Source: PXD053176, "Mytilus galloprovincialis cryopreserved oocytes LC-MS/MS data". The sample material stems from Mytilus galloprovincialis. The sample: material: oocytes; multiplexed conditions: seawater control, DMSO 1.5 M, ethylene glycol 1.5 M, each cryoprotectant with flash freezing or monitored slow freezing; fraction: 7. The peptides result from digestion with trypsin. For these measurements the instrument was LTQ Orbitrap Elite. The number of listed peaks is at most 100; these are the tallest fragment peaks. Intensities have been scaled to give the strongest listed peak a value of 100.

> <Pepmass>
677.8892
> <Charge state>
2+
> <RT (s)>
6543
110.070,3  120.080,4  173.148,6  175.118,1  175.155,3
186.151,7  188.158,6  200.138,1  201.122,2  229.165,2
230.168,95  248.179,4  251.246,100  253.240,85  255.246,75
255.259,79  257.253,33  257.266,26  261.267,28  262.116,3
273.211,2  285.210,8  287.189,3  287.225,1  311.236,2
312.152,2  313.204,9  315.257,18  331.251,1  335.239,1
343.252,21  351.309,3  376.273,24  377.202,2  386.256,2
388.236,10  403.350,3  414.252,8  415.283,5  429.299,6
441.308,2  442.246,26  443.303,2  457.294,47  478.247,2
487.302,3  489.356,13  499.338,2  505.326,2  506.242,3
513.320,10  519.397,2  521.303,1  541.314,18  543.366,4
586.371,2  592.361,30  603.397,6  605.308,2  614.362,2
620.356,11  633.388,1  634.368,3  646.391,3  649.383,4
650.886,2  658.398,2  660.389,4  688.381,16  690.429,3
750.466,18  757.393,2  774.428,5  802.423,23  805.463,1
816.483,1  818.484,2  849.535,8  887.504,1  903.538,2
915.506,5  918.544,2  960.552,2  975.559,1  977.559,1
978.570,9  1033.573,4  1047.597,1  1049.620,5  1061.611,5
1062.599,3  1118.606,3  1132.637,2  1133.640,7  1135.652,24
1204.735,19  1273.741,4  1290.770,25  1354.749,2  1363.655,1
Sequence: (tmt)-M(ox)EVFNIK(tmt) (probable, 90%)
Mods: a TMT 6/10/11-plex tag on the N-terminus, oxidation on M1 and a TMT 6/10/11-plex tag on K7; Chemical formula: C56[13C]8H105N11[15N]2O16S; Precursor error: -6.9 ppm; Bond coverage: 6 of 6; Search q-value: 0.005; Protein match: Vitellogenin domain-containing protein (MGAL_10B034052, A0A8B6EE10); Organism: Mytilus galloprovincialis; Neutral mass: 1353.764 Da
Peak identities: 120.080 -> immonium F, 230.168 -> tag ion, 376.273 -> y1, 377.202 -> b1, 442.246 -> b2-CH4SO, 478.247 -> a2, 489.356 -> y2, 506.242 -> b2, 541.314 -> b3-CH4SO, 586.371 -> y3-NH3, 603.397 -> y3, 605.308 -> b3, 688.381 -> b4-CH4SO, 750.466 -> y4, 802.423 -> b5-CH4SO, 849.535 -> y5, 915.506 -> b6-CH4SO, 978.570 -> y6